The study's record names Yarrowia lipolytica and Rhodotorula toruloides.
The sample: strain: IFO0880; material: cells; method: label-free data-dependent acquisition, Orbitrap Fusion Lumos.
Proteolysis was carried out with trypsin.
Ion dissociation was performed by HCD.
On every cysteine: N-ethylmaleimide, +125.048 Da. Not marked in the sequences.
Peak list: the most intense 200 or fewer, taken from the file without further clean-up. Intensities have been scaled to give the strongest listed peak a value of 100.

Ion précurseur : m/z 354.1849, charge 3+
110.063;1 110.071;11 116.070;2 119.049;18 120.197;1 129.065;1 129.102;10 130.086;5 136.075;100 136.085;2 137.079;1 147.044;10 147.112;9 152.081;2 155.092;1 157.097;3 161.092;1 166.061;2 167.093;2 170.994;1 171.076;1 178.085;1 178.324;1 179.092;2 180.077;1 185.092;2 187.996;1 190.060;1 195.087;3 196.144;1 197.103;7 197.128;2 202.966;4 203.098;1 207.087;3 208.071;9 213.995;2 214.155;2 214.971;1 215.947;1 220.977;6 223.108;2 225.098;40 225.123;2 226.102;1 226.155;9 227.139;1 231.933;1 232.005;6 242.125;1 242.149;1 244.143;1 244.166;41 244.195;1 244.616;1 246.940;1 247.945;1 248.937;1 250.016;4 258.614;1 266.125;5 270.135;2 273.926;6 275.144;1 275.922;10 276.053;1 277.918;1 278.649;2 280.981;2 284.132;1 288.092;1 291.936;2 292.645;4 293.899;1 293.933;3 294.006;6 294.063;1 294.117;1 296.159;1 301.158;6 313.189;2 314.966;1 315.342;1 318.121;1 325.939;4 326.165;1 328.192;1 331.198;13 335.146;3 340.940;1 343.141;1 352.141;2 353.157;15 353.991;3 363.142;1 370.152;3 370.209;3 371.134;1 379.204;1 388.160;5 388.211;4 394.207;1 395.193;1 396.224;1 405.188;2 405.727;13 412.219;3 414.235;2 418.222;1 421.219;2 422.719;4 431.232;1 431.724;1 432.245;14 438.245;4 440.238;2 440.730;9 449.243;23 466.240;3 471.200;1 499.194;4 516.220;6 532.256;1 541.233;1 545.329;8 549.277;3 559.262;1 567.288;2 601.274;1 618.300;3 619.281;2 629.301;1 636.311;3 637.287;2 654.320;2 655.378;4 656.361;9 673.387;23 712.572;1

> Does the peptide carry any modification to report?
The answer is no.

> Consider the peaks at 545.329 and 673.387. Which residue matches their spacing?
That is a gap of 128.058, so it matches glutamine (Q) (residue mass 128.059).

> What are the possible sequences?
YSHQITSPK
Confidence: firm

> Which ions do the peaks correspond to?
imm(H) (110.071); y1-H2O (129.102); y1-NH3 (130.086); imm(Y) (136.075); imm(Y) iso1 (137.079); y1 (147.112); y3-H2O^2 (157.097); internal SP (185.092); internal SH-CO (197.103); internal SH-H2O (207.087); internal QI-CO (214.155); a2 (223.108); internal SH (225.098); internal SH iso1 (226.102); y2-H2O (226.155); y2-NH3 (227.139); internal QI (242.149); y2 (244.166); b4^2 (258.614); internal HQ (266.125); y3-H2O (313.189); y6-H2O^2 (328.192); y3 (331.198); internal SHQ-H2O (335.146); internal SHQ (353.157); b3-H2O (370.152); b3 (388.160); y7^2 (405.727); y4-H2O (414.235); y4 (432.245); y8-H2O^2 (440.238); y8-NH3^2 (440.730); y8^2 (449.243); internal SHQI (466.240); b4-NH3 (499.194); b4 (516.220); y5 (545.329); b5 (629.301); y6-H2O (655.378); y6-NH3 (656.361); y6 (673.387)

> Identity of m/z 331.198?
The peak at m/z 331.198 belongs to y3, i.e. the last 3 residues (SPK), charge 1+.

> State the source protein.
dihydroxy-acid dehydratase (RHTO0S_01e00188g, A0A061AD56, Rhodotorula toruloides), residues 44 to 52 (not unique: other genes encoding it, 1).

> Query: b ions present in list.
b3, b4 and b5.

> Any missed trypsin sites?
None present.